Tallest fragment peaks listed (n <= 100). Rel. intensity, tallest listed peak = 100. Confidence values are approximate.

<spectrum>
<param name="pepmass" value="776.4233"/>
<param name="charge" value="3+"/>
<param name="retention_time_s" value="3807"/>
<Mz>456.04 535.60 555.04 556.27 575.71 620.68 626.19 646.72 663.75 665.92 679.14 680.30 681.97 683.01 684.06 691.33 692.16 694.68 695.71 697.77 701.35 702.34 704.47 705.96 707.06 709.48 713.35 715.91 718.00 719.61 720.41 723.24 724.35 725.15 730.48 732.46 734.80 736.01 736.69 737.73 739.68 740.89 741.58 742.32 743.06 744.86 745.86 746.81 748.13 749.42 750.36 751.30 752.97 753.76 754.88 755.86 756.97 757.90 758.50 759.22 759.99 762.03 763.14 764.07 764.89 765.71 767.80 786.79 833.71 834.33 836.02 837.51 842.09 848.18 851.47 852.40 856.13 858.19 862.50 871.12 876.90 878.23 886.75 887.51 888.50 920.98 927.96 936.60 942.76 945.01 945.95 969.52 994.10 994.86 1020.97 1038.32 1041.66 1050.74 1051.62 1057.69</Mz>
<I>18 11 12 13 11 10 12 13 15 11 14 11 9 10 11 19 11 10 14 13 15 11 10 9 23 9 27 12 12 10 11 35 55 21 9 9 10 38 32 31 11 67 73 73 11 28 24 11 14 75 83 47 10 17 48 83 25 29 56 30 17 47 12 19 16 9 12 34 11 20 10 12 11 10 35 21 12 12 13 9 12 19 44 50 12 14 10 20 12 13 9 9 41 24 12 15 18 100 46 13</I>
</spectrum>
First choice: (cam)-AVLDVAETGTEAAAATGVIGGIRK - long shot, 35%
Identified fragments: 679.14 = b14++, 736.69 = y16++, 742.32 = y7, 786.79 = y17++, 851.47 = y18++, 936.60 = y20++, 994.10 = y21++, 1050.74 = y22++

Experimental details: Sample details: material: liver. Digestion enzyme: trypsin. Fragmentation used: CID. MS2 resolution: low (0.5 m/z tolerance).